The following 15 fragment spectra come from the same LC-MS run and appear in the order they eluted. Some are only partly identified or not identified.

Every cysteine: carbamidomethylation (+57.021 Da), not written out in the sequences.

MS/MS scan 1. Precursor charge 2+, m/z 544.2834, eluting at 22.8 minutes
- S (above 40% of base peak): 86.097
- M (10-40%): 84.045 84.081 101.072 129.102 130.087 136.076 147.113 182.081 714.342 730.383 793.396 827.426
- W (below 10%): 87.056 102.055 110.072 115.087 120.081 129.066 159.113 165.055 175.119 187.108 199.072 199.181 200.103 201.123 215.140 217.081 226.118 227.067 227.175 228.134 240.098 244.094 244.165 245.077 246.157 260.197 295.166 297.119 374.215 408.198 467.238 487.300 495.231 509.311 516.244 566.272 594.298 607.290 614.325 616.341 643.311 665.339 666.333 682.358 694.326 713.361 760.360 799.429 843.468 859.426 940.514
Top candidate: VSGGGHVAQIY
Reliability: 0.99
Modified residues: none; Formula: C48H74N14O15; Calculated mass: 1086.5458 Da; Explained intensity: 47%; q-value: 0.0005; Neutral mass: 1086.552 Da
Fragment annotation:
182.081  y1
295.166  y2
730.383  y6
187.108  b2
495.231  b6
594.298  b7
665.339  b8
793.396  b9
713.361  y6-NH3
226.118  b3-H2O
159.113  a2
467.238  a6
200.103  internal-AQ
84.045  imm(Q-NH3)
86.097  imm(L/I)
101.072  imm(Q)
110.072  imm(H)
136.076  imm(Y)

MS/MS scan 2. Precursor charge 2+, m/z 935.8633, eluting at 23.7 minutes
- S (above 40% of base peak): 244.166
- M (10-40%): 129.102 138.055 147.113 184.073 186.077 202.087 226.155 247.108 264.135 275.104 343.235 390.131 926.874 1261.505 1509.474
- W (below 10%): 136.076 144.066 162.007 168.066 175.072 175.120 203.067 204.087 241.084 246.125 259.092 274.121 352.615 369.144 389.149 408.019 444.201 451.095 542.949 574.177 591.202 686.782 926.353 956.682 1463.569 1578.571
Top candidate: QYDSDGDDDEEEEVPK as its M+1 isotope
Reliability: 0.90
Modified residues: none; Formula: C75H108N18O38; Calculated mass: 1868.7072 Da; Explained intensity: 61%; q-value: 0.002; Neutral mass: 1869.712 Da (M+1 peak)
Fragment annotation:
147.113  y1
244.166  y2
343.235  y3
1261.505  y11
1463.569  y13
129.102  y1-H2O
226.155  y2-H2O
274.121  b2-H2O
275.104  b2-NH3
389.149  b3-H2O
390.131  b3-NH3
591.202  b5-H2O
1509.474  b13-H2O
264.135  a2
926.353  prec-H2O 2+
175.072  internal-DS-CO
203.067  internal-DS
241.084  internal-EE-H2O
259.092  internal-EE
136.076  imm(Y)

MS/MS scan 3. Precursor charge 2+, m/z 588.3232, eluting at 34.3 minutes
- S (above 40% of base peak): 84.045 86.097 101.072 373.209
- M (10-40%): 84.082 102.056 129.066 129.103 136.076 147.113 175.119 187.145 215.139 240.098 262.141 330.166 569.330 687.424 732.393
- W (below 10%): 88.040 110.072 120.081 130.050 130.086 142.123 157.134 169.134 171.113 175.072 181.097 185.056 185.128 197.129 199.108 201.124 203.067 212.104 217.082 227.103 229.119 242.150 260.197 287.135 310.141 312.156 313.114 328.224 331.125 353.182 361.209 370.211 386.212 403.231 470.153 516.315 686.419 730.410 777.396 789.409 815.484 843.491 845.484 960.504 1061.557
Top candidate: ITDIYPVPEK as its M+1 isotope
Reliability: 0.99
Modified residues: none; Formula: C55H87N11O17; Calculated mass: 1173.6281 Da; Explained intensity: 58%; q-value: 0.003; Neutral mass: 1174.632 Da (M+1 peak)
Fragment annotation:
147.113  y1
373.209  y3
569.330  y5
732.393  y6
845.484  y7
960.504  y8
1061.557  y9
215.139  b2
330.166  b3
129.103  y1-H2O
130.086  y1-NH3
197.129  b2-H2O
312.156  b3-H2O
187.145  a2
199.108  internal-PE-CO
201.124  internal-DI-CO
217.082  internal-TD
227.103  internal-PE
229.119  internal-DI
84.045  imm(E-H2O)
84.082  imm(K-NH3)
86.097  imm(L/I)
88.040  imm(D)
102.056  imm(E)
136.076  imm(Y)

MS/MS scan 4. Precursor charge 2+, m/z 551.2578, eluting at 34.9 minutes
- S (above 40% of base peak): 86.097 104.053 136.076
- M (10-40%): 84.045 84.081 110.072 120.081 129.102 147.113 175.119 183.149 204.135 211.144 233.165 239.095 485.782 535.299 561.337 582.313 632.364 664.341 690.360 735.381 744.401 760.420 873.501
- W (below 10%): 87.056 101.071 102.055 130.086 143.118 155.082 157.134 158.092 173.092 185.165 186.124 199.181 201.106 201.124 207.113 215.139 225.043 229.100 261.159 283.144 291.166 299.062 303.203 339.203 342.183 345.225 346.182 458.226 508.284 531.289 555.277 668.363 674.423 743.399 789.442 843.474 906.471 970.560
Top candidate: DSYAEFVNR as its M+1 isotope
Reliability: 0.80
Neutral mass: 1100.501 Da (M+1 peak)
Fragment annotation:
175.119  y1
535.299  y4
664.341  y5
735.381  y6
158.092  y1-NH3
84.045  imm(E-H2O)
87.056  imm(N)
102.055  imm(E)
120.081  imm(F)
136.076  imm(Y)

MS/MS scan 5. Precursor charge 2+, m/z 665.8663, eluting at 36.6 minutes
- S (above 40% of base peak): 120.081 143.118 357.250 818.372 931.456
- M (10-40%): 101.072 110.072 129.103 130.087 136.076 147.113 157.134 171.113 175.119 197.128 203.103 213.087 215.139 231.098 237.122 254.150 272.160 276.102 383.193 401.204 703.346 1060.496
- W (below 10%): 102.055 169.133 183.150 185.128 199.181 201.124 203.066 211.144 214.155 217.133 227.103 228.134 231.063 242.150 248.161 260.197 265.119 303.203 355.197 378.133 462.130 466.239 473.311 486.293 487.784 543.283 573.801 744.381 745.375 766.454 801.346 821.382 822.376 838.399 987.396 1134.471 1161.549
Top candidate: AIGDHAGHVGLGVK
Reliability: 0.85
Modified residues: none; Formula: C58H95N19O17; Calculated mass: 1329.7153 Da; Explained intensity: 15%; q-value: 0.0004; Neutral mass: 1329.718 Da
Fragment annotation:
147.113  y1
303.203  y3
473.311  y5
766.454  y8
487.784  y10 2+
573.801  y12 2+
185.128  b2
242.150  b3
543.283  b12 2+
129.103  y1-H2O
130.087  y1-NH3
157.134  a2
214.155  a3
110.072  imm(H)

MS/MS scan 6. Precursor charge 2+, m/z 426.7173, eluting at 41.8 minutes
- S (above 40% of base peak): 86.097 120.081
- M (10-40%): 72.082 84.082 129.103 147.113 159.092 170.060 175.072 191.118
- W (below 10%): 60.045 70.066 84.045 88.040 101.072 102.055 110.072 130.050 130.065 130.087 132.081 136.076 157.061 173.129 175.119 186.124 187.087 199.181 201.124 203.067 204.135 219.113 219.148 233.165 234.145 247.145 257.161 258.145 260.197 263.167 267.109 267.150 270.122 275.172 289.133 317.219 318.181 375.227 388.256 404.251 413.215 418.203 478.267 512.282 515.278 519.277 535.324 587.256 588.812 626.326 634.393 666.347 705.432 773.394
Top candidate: WFDSGIK
Reliability: 0.60
Also possible: WFDSLGK - 0.35
Neutral mass: 851.420 Da
Fragment annotation, assuming the first:
147.113  y1
260.197  y2
317.219  y3
404.251  y4
519.277  y5
666.347  y6
129.103  y1-H2O
130.087  y1-NH3
418.203  prec-NH3 2+
175.072  internal-DS-CO
203.067  internal-DS
258.145  internal-SGI
60.045  imm(S)
84.082  imm(K-NH3)
86.097  imm(L/I)
88.040  imm(D)
120.081  imm(F)
159.092  imm(W)

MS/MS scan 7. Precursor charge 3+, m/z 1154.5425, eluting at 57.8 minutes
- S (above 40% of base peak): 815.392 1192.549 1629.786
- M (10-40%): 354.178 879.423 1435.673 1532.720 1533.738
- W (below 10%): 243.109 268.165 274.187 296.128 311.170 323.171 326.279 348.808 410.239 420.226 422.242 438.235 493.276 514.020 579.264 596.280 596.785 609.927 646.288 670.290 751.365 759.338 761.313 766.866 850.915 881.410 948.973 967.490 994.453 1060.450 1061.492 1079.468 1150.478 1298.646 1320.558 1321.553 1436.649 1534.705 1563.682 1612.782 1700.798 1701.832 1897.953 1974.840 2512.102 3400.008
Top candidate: NQPQQYEDFSTPQPVAPPGSVPTDEEFAEVR as its M+2 isotope
Reliability: 0.90
Modified residues: none; Formula: C152H223N39O54; Calculated mass: 3458.5903 Da; Explained intensity: 73%; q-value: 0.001; Neutral mass: 3460.606 Da (M+2 peak)
Fragment annotation:
274.187  y2
311.170  y5 2+
879.423  y7
994.453  y8
1192.549  y10
596.785  y10 2+
1435.673  y13
1532.720  y14
766.866  y14 2+
1629.786  y15
815.392  y15 2+
1700.798  y16
850.915  y16 2+
948.973  y18 2+
243.109  b2
596.280  b5
759.338  b6
1150.478  b9
1563.682  b13
1320.558  b11-H2O
1321.553  b11-NH3
268.165  internal-PVA
323.171  internal-PQP
354.178  internal-QPQ
422.242  internal-PQPV
438.235  internal-PPGSV
493.276  internal-PQPVA
646.288  internal-PQQYE
761.313  internal-PQQYED

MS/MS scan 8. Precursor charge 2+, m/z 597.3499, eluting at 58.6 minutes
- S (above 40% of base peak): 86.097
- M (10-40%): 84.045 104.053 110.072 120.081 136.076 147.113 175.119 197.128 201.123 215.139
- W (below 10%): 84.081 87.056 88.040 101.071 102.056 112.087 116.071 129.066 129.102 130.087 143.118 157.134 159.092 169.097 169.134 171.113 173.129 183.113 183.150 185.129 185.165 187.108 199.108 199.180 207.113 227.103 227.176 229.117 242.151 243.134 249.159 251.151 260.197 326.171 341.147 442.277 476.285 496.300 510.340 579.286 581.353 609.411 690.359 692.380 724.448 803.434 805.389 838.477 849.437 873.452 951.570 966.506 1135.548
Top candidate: EILNDVHLIK
Reliability: 0.95
Modified residues: none; Formula: C54H92N14O16; Calculated mass: 1192.6816 Da; Explained intensity: 52%; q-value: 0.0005; Neutral mass: 1192.685 Da
Fragment annotation:
147.113  y1
260.197  y2
510.340  y4
609.411  y5
724.448  y6
838.477  y7
951.570  y8
476.285  y8 2+
243.134  b2
129.102  y1-H2O
130.087  y1-NH3
102.056  a1
215.139  a2
199.180  internal-IL-CO
227.176  internal-IL
251.151  internal-HL
84.045  imm(E-H2O)
84.081  imm(K-NH3)
86.097  imm(L/I)
87.056  imm(N)
88.040  imm(D)
110.072  imm(H)

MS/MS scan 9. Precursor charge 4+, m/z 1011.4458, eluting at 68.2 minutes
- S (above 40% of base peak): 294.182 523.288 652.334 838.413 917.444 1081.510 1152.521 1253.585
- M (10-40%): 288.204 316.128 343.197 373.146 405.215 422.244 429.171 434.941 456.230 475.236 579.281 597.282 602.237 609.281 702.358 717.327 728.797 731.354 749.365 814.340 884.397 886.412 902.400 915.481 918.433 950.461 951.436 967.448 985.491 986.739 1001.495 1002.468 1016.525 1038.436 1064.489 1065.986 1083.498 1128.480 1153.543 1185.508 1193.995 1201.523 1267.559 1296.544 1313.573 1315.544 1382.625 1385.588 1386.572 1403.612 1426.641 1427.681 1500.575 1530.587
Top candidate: ALGTMDQNAVSSEWDDHTGISADEQETANEWETQFK as its M+2 isotope
Reliability: 0.90
Modified residues: none; Formula: C170H250N46O67S; Calculated mass: 4039.7290 Da; Explained intensity: 48%; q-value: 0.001; Neutral mass: 4041.754 Da (M+2 peak)
Fragment annotation:
294.182  y2
422.244  y3
523.288  y4
652.334  y5
838.413  y6
967.448  y7
1081.510  y8
1152.521  y9
1253.585  y10
1382.625  y11
343.197  b4
717.327  b7
902.400  b9
1201.523  b23 2+
405.215  y3-NH3
1064.489  y8-NH3
1083.498  y19-H2O 2+
456.230  b5-H2O
814.340  b8-NH3
884.397  b9-H2O
1385.588  b26-H2O 2+
316.128  internal-EW

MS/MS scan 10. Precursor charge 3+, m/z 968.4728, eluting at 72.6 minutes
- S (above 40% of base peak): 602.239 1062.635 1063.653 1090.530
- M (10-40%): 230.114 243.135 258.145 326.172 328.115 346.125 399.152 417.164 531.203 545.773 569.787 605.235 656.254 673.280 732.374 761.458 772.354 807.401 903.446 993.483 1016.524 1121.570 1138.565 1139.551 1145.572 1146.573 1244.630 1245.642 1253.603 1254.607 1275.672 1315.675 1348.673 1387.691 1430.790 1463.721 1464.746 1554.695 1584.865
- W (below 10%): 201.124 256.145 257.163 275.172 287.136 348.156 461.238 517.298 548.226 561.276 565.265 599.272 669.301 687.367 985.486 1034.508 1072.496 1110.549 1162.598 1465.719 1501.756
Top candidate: SPYLLQHANNPIDWYPWGQEAFQK as its M+1 isotope
Reliability: 0.90
Modified residues: none; Formula: C137H188N34O37; Calculated mass: 2901.3875 Da; Explained intensity: 33%; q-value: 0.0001; Neutral mass: 2902.397 Da (M+1 peak)
Fragment annotation:
275.172  y2
807.401  y7
993.483  y8
1090.530  y9
545.773  y9 2+
1253.603  y10
1554.695  y12
348.156  b3
461.238  b4
1138.565  b10
569.787  b10 2+
1463.721  b13
732.374  b13 2+
257.163  y2-H2O
258.145  y2-NH3
561.276  b10-NH3 2+
326.172  internal-PID
669.301  internal-PWGQEA
1254.607  y10 13C

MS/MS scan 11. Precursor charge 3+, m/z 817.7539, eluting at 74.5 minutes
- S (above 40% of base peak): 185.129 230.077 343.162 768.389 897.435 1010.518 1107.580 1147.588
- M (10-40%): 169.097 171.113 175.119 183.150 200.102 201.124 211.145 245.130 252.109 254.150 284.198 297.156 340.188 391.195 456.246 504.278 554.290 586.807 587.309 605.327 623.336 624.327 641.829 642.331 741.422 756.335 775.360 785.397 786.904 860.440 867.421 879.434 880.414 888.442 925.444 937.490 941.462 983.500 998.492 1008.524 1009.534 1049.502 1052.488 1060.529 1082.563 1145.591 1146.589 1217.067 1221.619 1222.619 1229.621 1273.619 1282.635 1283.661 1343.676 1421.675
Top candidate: DNIIIYHNVFNPLEYTISER as its M+1 isotope
Reliability: 0.99
Modified residues: none; Formula: C112H168N28O34; Calculated mass: 2449.2278 Da; Explained intensity: 53%; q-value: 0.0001; Neutral mass: 2450.240 Da (M+1 peak)
Fragment annotation:
175.119  y1
391.195  y3
504.278  y4
605.327  y5
768.389  y6
897.435  y7
1010.518  y8
1107.580  y9
554.290  y9 2+
1221.619  y10
941.462  y15 2+
230.077  b2
343.162  b3
456.246  b4
983.500  b8
1082.563  b9
1229.621  b10
1343.676  b11
587.309  y5-H2O
879.434  y7-H2O
880.414  y7-NH3
183.150  internal-PL-CO
201.124  internal-IS
211.145  internal-PL
252.109  internal-HN
340.188  internal-PLE
1222.619  y10 13C

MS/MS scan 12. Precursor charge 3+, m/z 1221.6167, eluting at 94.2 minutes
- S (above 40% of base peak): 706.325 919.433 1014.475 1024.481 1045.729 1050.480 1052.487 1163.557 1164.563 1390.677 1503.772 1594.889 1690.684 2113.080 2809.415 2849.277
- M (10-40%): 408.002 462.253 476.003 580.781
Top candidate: QNIFFAHQTIQNACATQALINLLMNVEDTDVK as its M+2 isotope
Reliability: 0.55
Neutral mass: 3661.828 Da (M+2 peak)
Fragment annotation:
462.253  y4
706.325  y6
919.433  y8
1050.480  y9
1163.557  y10
1390.677  y12
1503.772  y13
1014.475  b18-NH3 2+
1164.563  y10 13C

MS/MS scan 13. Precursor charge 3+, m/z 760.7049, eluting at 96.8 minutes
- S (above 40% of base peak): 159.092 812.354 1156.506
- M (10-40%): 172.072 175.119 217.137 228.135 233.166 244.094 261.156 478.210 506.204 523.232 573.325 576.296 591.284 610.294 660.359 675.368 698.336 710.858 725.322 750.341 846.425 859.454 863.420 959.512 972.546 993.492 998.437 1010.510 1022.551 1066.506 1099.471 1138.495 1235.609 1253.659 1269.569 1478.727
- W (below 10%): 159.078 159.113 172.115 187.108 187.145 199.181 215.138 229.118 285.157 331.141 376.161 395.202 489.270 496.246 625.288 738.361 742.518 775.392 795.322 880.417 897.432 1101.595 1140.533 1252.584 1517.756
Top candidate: FGGNFFINLLGTWSDNTGYR as its M+1 isotope
Reliability: 0.99
Modified residues: none; Formula: C106H147N27O30; Calculated mass: 2278.0807 Da; Explained intensity: 54%; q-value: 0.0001; Neutral mass: 2279.093 Da (M+1 peak)
Fragment annotation:
175.119  y1
395.202  y3
496.246  y4
610.294  y5
725.322  y6
812.354  y7
998.437  y8
1099.471  y9
1156.506  y10
1269.569  y11
1066.506  y19 2+
376.161  b4
523.232  b5
897.432  b8
1010.510  b9
795.322  y7-NH3
1138.495  y10-H2O
1252.584  y11-NH3
1478.727  y13-H2O
506.204  b5-NH3
993.492  b9-NH3
159.078  internal-GT
172.072  internal-GN
228.135  internal-IN
159.092  imm(W)

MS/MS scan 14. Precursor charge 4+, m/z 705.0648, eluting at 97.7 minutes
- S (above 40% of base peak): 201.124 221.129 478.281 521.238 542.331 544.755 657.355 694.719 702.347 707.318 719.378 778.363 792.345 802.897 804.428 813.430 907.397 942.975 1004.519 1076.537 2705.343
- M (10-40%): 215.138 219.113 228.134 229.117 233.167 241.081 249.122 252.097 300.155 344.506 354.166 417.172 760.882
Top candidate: LDESEAFQAFLGDVEEEEAWMNEK as its M+1 isotope
Reliability: 0.90
Modified residues: none; Formula: C123H178N28O46S; Calculated mass: 2815.2171 Da; Explained intensity: 27%; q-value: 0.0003; Neutral mass: 2816.230 Da (M+1 peak)
Fragment annotation:
521.238  y4
707.318  y5
354.166  y5 2+
778.363  y6
907.397  y7
229.117  b2
792.345  b7
201.124  a2

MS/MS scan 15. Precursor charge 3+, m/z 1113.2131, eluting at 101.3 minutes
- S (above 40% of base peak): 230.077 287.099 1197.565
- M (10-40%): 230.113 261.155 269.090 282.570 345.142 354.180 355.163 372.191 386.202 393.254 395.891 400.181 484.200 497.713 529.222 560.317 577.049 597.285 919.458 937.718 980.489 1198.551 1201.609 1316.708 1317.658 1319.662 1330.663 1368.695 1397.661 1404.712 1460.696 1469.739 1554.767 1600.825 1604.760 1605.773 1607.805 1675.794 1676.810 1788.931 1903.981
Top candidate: DNGIEPIVTLFHFDMPLSIYDNGTSWLNK as its M+1 isotope
Reliability: 0.90
Modified residues: none; Formula: C153H226N36O46S; Calculated mass: 3335.6173 Da; Explained intensity: 40%; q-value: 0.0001; Neutral mass: 3336.617 Da (M+1 peak)
Fragment annotation:
261.155  y2
560.317  y4
919.458  y8
1197.565  y10
1397.661  y12
1607.805  y14
1404.712  y24 2+
230.077  b2
287.099  b3
400.181  b4
529.222  b5
1460.696  y25-NH3 2+
269.090  b3-H2O
1319.662  b12-NH3

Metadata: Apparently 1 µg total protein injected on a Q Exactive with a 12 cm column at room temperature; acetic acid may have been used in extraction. Proteins were proteolysed with trypsin. Fragmentation = HCD.